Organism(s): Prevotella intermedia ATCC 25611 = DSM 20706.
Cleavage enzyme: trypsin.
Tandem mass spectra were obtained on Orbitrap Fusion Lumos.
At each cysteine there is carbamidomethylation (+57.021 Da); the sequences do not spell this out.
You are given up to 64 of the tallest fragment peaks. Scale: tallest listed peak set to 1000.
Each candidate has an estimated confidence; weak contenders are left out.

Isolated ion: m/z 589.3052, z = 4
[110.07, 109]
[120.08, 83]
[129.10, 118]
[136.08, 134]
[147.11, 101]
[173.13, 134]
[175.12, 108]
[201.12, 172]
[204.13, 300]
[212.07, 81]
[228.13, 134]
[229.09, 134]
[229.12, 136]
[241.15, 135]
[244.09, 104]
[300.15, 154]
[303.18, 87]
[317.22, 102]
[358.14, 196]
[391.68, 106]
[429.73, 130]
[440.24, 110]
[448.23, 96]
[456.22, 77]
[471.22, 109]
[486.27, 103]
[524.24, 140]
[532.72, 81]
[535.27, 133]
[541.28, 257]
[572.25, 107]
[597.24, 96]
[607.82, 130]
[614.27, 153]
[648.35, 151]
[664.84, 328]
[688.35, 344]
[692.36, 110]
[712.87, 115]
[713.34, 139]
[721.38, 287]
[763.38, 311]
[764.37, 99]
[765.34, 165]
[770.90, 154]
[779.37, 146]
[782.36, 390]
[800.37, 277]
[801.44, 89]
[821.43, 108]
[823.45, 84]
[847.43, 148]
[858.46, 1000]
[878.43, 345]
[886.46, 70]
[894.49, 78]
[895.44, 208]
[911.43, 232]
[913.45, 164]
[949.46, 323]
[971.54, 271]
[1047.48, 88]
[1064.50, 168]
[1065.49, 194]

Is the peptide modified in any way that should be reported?
No, none.

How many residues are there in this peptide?
Its length is 21 residues.

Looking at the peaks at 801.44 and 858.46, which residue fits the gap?
Difference 57.02, in line with glycine (G) (residue mass 57.02).

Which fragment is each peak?
110.07 (imm. H), 120.08 (imm. F), 136.08 (imm. Y), 173.13 (int(SI-28)), 175.12 (y1), 201.12 (int(SI)), 228.13 (int(LN)), 244.09 (int(DQ)), 303.18 (y2), 358.14 (int(NDQ)), 391.68 (b8-18^2), 429.73 (y7^2), 440.24 (y3), 448.23 (b9-18^2), 471.22 (int(LNDQ)), 486.27 (y8^2), 541.28 (y4), 597.24 (b6-17), 607.82 (y10^2), 614.27 (b6), 664.84 (y11^2), 688.35 (y5), 712.87 (y12-17^2), 713.34 (b7), 721.38 (y12^2), 782.36 (b8-18), 800.37 (b8), 801.44 (y6), 821.43 (y14^2), 858.46 (y7), 895.44 (b9-18), 913.45 (b9), 971.54 (y8)

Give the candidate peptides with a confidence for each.
QYHGAGVSILNDQIGLFTHQR, secure, 99%

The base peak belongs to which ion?
Identity of m/z 858.46: y7 - the last 7 residues (GLFTHQR), charge 1+.

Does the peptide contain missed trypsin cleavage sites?
There are none.

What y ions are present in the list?
y1, y2, y3, y4, y5, y6, y7, y8, y10, y11, y12 and y14.

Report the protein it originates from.
Type IX secretion system membrane protein PorP/SprF (CTM50_09975, A0A2D3NET3), residues 94 to 114; it is shared, with other genes numbering 7.